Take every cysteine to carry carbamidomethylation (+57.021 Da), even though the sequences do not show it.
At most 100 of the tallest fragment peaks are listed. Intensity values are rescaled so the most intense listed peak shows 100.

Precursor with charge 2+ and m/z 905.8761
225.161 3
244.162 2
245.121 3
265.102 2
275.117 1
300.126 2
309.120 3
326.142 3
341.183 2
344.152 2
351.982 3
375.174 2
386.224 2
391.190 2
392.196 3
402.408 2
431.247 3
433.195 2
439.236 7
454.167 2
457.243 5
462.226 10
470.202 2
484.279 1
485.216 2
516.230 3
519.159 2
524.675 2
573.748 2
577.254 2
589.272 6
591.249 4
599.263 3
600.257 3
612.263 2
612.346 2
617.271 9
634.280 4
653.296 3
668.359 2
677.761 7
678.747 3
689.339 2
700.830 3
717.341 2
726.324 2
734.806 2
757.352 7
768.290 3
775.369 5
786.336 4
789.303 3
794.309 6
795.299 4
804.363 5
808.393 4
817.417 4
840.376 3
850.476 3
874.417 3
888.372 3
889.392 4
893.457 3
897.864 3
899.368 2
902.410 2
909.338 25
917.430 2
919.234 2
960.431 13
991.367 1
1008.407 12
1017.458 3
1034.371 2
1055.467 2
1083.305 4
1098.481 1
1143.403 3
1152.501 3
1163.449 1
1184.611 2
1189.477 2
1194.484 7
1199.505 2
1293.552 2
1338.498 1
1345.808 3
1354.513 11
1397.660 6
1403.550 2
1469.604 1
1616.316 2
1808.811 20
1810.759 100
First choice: GQGTICWVDCGDAESR
Reliability: high
Close rivals: none found
Modified residues: only the fixed ones
Formula: C72H111N23O28S2
Calculated mass: 1809.7410 Da
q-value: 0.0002
Ions assigned:
  245.121 y2-NH3
  326.142 b4-H2O
  344.152 b4
  391.190 y3
  439.236 b5-H2O
  457.243 b5
  462.226 y4
  577.254 y5
  589.272 a6
  599.263 b6-H2O
  617.271 b6
  634.280 y6
  677.761 y11(2+)
  794.309 y7
  902.410 b8
  909.338 y8
  991.367 y9-NH3
  1008.407 y9
  1017.458 b9
  1194.484 y10
  1354.513 y11
  1403.550 b13-NH3
  1810.759 prec

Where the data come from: The biological material was derived from Homo sapiens. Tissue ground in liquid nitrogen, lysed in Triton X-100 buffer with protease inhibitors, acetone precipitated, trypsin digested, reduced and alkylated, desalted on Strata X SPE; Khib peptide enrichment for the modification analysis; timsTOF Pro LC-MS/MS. Digestion protease: trypsin. Tandem mass spectra were obtained on timsTOF Pro. Fragment peaks have been charge-reduced to 1+ wherever their charge could be determined.